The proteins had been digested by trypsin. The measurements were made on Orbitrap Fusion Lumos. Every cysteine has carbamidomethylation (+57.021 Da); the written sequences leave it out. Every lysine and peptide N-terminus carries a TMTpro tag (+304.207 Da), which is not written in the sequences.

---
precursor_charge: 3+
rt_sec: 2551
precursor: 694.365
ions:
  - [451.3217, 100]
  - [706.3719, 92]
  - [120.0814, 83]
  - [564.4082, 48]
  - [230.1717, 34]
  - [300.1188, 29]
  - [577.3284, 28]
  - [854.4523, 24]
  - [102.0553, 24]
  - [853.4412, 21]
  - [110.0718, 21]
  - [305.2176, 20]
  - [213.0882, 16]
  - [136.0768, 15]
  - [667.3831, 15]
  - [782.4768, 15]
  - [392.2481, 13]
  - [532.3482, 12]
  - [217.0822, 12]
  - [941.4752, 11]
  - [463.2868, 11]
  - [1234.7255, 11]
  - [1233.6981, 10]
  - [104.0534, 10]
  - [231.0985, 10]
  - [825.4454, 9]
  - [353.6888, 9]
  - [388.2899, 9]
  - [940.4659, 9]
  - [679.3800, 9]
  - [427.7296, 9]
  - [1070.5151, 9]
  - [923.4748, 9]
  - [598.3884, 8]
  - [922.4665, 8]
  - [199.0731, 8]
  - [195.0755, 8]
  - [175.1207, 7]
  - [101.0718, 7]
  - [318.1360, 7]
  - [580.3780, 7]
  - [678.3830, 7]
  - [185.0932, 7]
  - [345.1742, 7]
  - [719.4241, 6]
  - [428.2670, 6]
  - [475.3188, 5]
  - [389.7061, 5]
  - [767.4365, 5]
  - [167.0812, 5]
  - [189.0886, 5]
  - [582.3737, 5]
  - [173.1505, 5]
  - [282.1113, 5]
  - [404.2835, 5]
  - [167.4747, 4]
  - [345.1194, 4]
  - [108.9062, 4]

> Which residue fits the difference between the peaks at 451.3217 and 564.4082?
The residue matching the gap of 113.0865 is leucine or isoleucine (L/I), residue mass 113.0841.

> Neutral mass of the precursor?
Neutral mass: 2080.073 Da; formula: (m/z − 1.00728) × 3.

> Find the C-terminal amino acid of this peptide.
K = lysine.

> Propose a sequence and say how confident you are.
SANEFSETESMLK
ID confidence: secure, 99%
Alternative assignments: nothing close

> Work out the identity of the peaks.
102.0553 [imm E] | 104.0534 [imm M] | 120.0814 [imm F] | 189.0886 [int(SE-CO)] | 199.0731 [int(SE-H2O)] | 213.0882 [int(ET-H2O)] | 217.0822 [int(SE)] | 231.0985 [int(ET)] | 305.2176 [intact tag] | 392.2481 [b1] | 451.3217 [y1] | 463.2868 [b2] | 564.4082 [y2] | 577.3284 [b3] | 706.3719 [b4] | 782.4768 [y4] | 825.4454 [a5] | 853.4412 [b5] | 922.4665 [b6-H2O] | 923.4748 [b6-H2O isotope] | 940.4659 [b6]

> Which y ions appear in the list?
y1, y2 and y4.